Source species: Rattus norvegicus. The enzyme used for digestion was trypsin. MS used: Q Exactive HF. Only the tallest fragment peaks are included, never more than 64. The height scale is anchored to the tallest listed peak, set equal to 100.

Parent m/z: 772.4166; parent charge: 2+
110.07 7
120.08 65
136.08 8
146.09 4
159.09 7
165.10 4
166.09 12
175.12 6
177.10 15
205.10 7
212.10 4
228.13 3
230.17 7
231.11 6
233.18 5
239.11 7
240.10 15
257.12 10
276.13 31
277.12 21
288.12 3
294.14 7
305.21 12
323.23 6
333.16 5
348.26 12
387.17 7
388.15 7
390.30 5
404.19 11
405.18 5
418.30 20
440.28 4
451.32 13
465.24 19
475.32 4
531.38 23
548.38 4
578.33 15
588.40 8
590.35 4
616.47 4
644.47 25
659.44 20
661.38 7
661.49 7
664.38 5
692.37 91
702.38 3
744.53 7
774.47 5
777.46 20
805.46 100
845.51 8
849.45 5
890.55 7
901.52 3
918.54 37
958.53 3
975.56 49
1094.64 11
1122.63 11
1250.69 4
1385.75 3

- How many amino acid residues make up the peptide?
  The peptide is 10 residues long.

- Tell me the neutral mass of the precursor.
  Evaluating 2 × (m/z − 1.00728) gives 1542.819 Da.

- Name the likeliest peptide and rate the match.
    (tmtpro)-C(cam)LNLLGFQQF, 99%

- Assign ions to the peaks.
  y1 = 166.09, y2 = 294.14, b1 = 465.24, b2 = 578.33, b3 = 692.37, b4 = 805.46, b5 = 918.54, b6 = 975.56, b7 = 1122.63, b8 = 1250.69, y2-H2O = 276.13, y2-NH3 = 277.12, y3-H2O = 404.19, y3-NH3 = 405.18, b5-NH3 = 901.52, b6-NH3 = 958.53, a3 = 664.38, a4 = 777.46, a5 = 890.55, a7 = 1094.64, int(GF-CO) = 177.10, int(GF) = 205.10, int(LN) = 228.13, int(QQ) = 257.12, int(GFQ) = 333.16, imm F = 120.08, cleaved tag = 305.21